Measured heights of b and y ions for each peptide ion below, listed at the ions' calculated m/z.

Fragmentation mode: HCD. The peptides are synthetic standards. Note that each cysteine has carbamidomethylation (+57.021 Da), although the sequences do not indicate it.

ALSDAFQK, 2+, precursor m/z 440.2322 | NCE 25
147.113: 2% [y1] / 185.128: 23% [b2] / 272.160: 2% [b3] / 275.171: 3% [y2] / 348.172: 2% [y6^2] / 387.187: 1% [b4] /
404.714: 4% [y7^2] / 422.240: 3% [y3] / 458.225: 1% [b5] / 493.277: 10% [y4] / 608.304: 8% [y5] / 695.336: 100% [y6] /
808.420: 4% [y7]

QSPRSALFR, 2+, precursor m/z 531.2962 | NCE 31
175.119: 100% [y1] / 216.098: 17% [b2] / 322.187: 12% [y2] / 423.751: 32% [y7^2] / 435.271: 5% [y3] / 467.267: 32% [y8^2] /
469.252: 4% [b4] / 506.309: 12% [y4] / 593.341: 30% [y5] / 627.321: 4% [b6] / 740.405: 25% [b7] / 887.473: 48% [b8]

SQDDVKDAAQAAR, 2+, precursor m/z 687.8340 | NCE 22
175.119: 20% [y1] / 216.098: 30% [b2] / 246.156: 13% [y2] / 317.193: 19% [y3] / 445.252: 29% [y4] / 446.152: 72% [b4] /
465.262: 13% [y9^2] / 516.289: 17% [y5] / 522.775: 30% [y10^2] / 545.220: 56% [b5] / 580.289: 62% [y11^2] / 587.326: 52% [y6] /
673.315: 44% [b6] / 702.353: 100% [y7] / 788.342: 40% [b7] / 830.448: 100% [y8] / 859.379: 17% [b8] / 929.516: 57% [y9] /
1044.543: 23% [y10] / 1159.570: 23% [y11]

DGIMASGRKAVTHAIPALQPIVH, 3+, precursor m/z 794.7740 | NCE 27
156.077: 41% [y1] / 255.145: 13% [y2] / 286.140: 3% [b3] / 437.761: 3% [y8^2] / 465.282: 12% [y4] / 593.341: 2% [y5] /
598.351: 3% [y11^2] / 662.843: 12% [b13^2] / 698.362: 34% [b14^2] / 754.904: 100% [b15^2] / 838.949: 4% [b17^2] / 874.515: 53% [y8] /
895.491: 6% [b18^2] / 959.520: 29% [b19^2] / 987.599: 6% [y9] / 1058.636: 4% [y10] / 1064.588: 13% [b21^2] / 1086.572: 2% [b11] /
1114.123: 15% [b22^2]

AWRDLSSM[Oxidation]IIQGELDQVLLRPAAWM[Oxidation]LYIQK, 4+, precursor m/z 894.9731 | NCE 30
147.113: 12% [y1] / 275.171: 12% [y2] / 388.255: 14% [y3] / 482.221: 56% [b8^2] / 538.763: 45% [b9^2] / 595.305: 18% [b10^2] /
642.336: 14% [b5] / 659.335: 10% [b11^2] / 687.845: 8% [b12^2] / 696.876: 12% [y11^2] / 729.368: 14% [b6] / 752.367: 8% [b13^2] /
753.419: 10% [y12^2] / 796.763: 7% [y20^3] / 809.961: 22% [y13^2] / 816.400: 14% [b7] / 834.458: 8% [y21^3] / 866.422: 8% [b15^2] /
923.524: 17% [y15^2] / 963.435: 69% [b8] / 981.037: 35% [y16^2] / 1037.579: 24% [y17^2] / 1076.519: 72% [b9] / 1102.101: 22% [y18^2] /
1130.612: 100% [y19^2] / 1189.603: 28% [b10] / 1194.641: 69% [y20^2] / 1236.645: 13% [y10] / 1251.183: 18% [y21^2]

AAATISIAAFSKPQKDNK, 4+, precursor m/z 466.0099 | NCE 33
143.081: 44% [b2] / 147.113: 11% [y1] / 214.119: 8% [b3] / 261.156: 46% [y2] / 315.166: 13% [b4] / 364.533: 6% [y9^3] /
365.198: 5% [y6^2] / 376.183: 11% [y3] / 388.212: 2% [y10^3] / 428.250: 6% [b5] / 429.246: 12% [y7^2] / 472.762: 33% [y8^2] /
504.278: 10% [y4] / 515.282: 12% [b6] / 516.291: 4% [y14^3] / 546.296: 72% [y9^2] / 581.814: 80% [y10^2] / 597.332: 2% [y17^3] /
617.333: 92% [y11^2] / 628.366: 3% [b7] / 632.336: 2% [y5] / 673.875: 16% [y12^2] / 717.391: 50% [y13^2] / 729.389: 100% [y6] /
773.933: 14% [y14^2] / 824.457: 4% [y15^2] / 857.484: 9% [y7] / 944.516: 18% [y8] / 1091.584: 9% [y9] / 1162.621: 4% [y10] /
1233.659: 3% [y11]

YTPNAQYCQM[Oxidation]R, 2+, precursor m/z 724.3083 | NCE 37
175.119: 42% [y1] / 265.118: 34% [b2] / 322.154: 21% [y2] / 450.213: 23% [y3] / 547.251: 16% [b5] / 592.253: 46% [y9^2] /
610.244: 73% [y4] / 773.307: 100% [y5] / 838.373: 51% [b7] / 901.365: 61% [y6] / 972.403: 75% [y7] / 1086.446: 65% [y8] /
1183.498: 38% [y9]

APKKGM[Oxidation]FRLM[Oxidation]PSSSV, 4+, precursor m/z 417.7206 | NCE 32
118.086: 65% [y1] / 169.097: 14% [b2] / 205.118: 15% [y2] / 297.192: 10% [b3] / 349.204: 4% [b9^3] / 398.216: 100% [b10^3] /
425.287: 3% [b4] / 430.567: 9% [b11^3] / 459.577: 11% [b12^3] / 466.760: 6% [b8^2] / 482.309: 2% [b5] / 488.588: 2% [b13^3] /
523.302: 7% [b9^2] / 596.820: 90% [b10^2] / 645.346: 4% [b11^2] / 688.862: 11% [b12^2] / 732.379: 7% [b13^2]

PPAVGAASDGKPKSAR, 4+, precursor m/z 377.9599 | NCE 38
175.119: 11% [y1] / 195.113: 5% [b2] / 246.156: 2% [y2] / 266.150: 12% [b3] / 279.672: 11% [y5^2] / 333.188: 8% [y3] /
343.719: 2% [y6^2] / 365.218: 11% [b4] / 372.230: 11% [y7^2] / 422.240: 24% [b5] / 429.743: 7% [y8^2] / 461.283: 8% [y4] /
473.259: 11% [y9^2] / 493.277: 22% [b6] / 508.778: 3% [y10^2] / 558.336: 100% [y5] / 564.314: 3% [b7] / 743.452: 5% [y7] /
858.479: 1% [y8]

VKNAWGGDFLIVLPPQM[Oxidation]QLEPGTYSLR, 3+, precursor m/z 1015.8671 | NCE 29
175.119: 5% [y1] / 228.171: 2% [b2] / 288.203: 1% [y2] / 375.235: 3% [y3] / 397.214: 1% [y7^2] / 413.251: 1% [b4] /
538.298: 2% [y4] / 544.780: 3% [b10^2] / 582.306: 2% [y10^2] / 599.330: 3% [b5] / 601.322: 5% [b11^2] / 639.346: 1% [y5] /
650.856: 1% [b12^2] / 656.352: 3% [b6] / 768.380: 5% [y13^2] / 793.420: 33% [y7] / 816.906: 100% [y14^2] / 828.400: 3% [b8] /
873.448: 4% [y15^2] / 922.463: 10% [y8] / 975.468: 4% [b9] / 1035.547: 5% [y9] / 1088.552: 10% [b10] / 1163.605: 4% [y10] /
1201.636: 12% [b11] / 1300.705: 12% [b12] / 1310.641: 2% [y11] / 1413.789: 13% [b13] / 1473.763: 2% [y26^2] / 1535.752: 6% [y13] /
1632.805: 14% [y14]

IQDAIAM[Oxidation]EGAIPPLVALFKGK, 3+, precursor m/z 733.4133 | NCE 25
147.113: 5% [y1] / 204.134: 2% [y2] / 242.150: 17% [b2] / 357.177: 7% [b3] / 428.214: 9% [b4] / 486.816: 3% [y9^2] /
535.342: 100% [y10^2] / 541.298: 9% [b5] / 591.884: 5% [y11^2] / 592.382: 4% [y5] / 612.335: 5% [b6] / 655.913: 2% [y13^2] /
663.419: 4% [y6] / 720.435: 3% [y14^2] / 759.371: 3% [b7] / 762.487: 4% [y7] / 793.952: 5% [y15^2] / 829.471: 20% [y16^2] /
886.013: 6% [y17^2] / 888.413: 9% [b8] / 921.531: 6% [y18^2] / 945.435: 6% [b9] / 972.624: 8% [y9] / 979.045: 29% [y19^2] /
1016.472: 27% [b10] / 1043.074: 4% [y20^2] / 1069.677: 55% [y10] / 1129.556: 15% [b11] / 1182.761: 4% [y11]

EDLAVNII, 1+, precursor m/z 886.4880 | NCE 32
132.102: 2% [y1] / 245.077: 49% [b2] / 245.186: 9% [y2] / 358.161: 100% [b3] / 429.198: 70% [b4] / 528.266: 25% [b5] /
642.309: 15% [b6] / 755.393: 10% [b7]

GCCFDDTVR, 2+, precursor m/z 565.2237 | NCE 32
175.119: 14% [y1] / 218.059: 35% [b2] / 274.187: 5% [y2] / 375.235: 23% [y3] / 376.682: 1% [y6^2] / 378.090: 8% [b3] /
456.698: 11% [y7^2] / 490.262: 28% [y4] / 525.158: 1% [b4] / 536.713: 5% [y8^2] / 605.289: 50% [y5] / 640.185: 1% [b5] /
752.357: 67% [y6] / 856.260: 1% [b7] / 912.388: 100% [y7]

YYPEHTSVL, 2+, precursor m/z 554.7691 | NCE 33
132.102: 35% [y1] / 231.170: 11% [y2] / 327.134: 23% [b2] / 391.706: 9% [y7^2] / 419.250: 2% [y4] / 556.309: 40% [y5] /
685.352: 4% [y6] / 690.288: 3% [b5] / 782.404: 100% [y7] / 791.336: 2% [b6] / 878.368: 5% [b7] / 945.468: 8% [y8] /
977.436: 3% [b8]